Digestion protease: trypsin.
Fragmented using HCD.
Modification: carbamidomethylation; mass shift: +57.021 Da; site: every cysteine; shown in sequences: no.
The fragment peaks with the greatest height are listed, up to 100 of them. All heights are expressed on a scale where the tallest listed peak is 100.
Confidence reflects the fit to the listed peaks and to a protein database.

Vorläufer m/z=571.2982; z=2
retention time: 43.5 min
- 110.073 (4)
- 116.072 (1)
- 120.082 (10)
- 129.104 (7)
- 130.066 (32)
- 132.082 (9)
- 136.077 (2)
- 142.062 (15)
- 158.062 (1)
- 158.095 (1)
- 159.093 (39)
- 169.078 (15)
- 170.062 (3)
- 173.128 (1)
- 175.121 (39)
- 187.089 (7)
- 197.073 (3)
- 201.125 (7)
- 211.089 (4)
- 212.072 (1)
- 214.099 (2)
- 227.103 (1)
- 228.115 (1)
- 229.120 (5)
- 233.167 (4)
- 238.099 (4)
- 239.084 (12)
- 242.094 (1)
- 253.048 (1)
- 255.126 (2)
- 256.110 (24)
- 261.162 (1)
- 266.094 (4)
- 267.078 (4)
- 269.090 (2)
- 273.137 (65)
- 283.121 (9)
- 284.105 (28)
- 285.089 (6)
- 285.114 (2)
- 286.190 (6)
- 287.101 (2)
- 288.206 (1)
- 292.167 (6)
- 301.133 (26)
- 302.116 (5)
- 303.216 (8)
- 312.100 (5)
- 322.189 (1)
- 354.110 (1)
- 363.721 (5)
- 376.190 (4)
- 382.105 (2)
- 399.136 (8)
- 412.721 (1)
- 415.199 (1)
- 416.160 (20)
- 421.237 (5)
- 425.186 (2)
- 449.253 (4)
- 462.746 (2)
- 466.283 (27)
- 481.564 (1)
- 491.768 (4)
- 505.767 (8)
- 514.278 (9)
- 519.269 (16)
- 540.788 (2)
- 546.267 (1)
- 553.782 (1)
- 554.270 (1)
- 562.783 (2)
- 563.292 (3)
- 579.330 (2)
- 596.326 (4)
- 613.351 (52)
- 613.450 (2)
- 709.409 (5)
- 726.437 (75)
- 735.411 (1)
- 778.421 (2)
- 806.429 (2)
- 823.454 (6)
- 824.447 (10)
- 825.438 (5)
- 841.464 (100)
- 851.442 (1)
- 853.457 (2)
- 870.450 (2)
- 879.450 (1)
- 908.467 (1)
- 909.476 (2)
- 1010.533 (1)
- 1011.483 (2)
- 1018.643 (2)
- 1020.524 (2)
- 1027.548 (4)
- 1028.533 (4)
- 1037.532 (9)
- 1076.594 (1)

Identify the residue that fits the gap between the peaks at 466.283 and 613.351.
Gap 147.068: phenylalanine (F), residue mass 147.068.

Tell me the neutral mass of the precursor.
1140.582 Da [(m/z − 1.00728) × 2].

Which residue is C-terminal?
The residue is arginine (R).

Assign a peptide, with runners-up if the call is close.
  NWDLFYKR, confident, 99%

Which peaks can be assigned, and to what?
120.08 (imm F); 136.08 (imm Y); 158.10 (y1-NH3); 159.09 (imm W); 175.12 (y1); 201.13 (internal DL-CO); 229.12 (internal DL); 233.17 (internal LF-CO); 261.16 (internal LF); 273.14 (a2); 283.12 (b2-H2O); 284.11 (b2-NH3); 286.19 (y2-NH3); 292.17 (internal YK); 301.13 (b2); 302.12 (internal WD); 303.22 (y2); 363.72 (y5++); 376.19 (internal DLF); 399.14 (b3-NH3); 412.72 (y6-NH3++); 415.20 (internal WDL); 416.16 (b3); 421.24 (y6++); 449.25 (y3-NH3); 466.28 (y3); 505.77 (y7-NH3++); 514.28 (y7++); 562.78 (precursor-NH3++); 596.33 (y4-NH3); 613.35 (y4); 709.41 (y5-NH3); 726.44 (y5); 823.45 (y6-H2O); 841.46 (y6); 1027.55 (y7)

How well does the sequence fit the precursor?
The deviation from the calculated m/z of 571.2931 is +8.9 ppm.